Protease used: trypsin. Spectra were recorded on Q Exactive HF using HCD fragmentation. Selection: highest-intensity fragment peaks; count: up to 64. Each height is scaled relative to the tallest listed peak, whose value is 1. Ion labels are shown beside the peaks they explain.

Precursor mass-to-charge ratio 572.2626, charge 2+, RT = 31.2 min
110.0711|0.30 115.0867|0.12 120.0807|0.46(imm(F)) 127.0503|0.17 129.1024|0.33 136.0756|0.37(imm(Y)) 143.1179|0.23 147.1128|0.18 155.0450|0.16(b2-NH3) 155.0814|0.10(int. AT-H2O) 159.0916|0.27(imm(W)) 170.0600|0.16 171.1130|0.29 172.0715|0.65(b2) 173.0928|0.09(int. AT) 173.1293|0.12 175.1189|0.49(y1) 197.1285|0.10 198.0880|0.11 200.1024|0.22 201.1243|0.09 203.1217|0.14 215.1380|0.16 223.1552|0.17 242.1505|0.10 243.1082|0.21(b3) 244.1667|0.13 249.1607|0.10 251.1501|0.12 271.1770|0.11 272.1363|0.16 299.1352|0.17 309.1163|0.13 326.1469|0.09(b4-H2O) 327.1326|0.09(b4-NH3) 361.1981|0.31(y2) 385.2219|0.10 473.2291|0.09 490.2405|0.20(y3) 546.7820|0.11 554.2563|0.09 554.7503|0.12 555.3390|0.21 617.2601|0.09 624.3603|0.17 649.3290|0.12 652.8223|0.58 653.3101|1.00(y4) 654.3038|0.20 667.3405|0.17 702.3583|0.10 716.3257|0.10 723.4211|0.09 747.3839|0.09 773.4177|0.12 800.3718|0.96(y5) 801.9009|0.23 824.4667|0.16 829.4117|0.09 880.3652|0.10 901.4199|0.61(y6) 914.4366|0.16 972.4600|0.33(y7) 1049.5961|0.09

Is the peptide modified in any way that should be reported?
Negative.

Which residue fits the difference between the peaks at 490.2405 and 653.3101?
The distance between the peaks is 163.0696, which fits the residue mass of tyrosine (Y), 163.0633.

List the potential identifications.
GNATFYEWR, 99%
Likely also present: HITDSLPQTVAQHLR, charge 3, m/z 572.64; its peaks: 251.1501 (b2) | 554.2563 (b5) | 624.3603 (y5) | 667.3405 (b6) | 723.4211 (y6)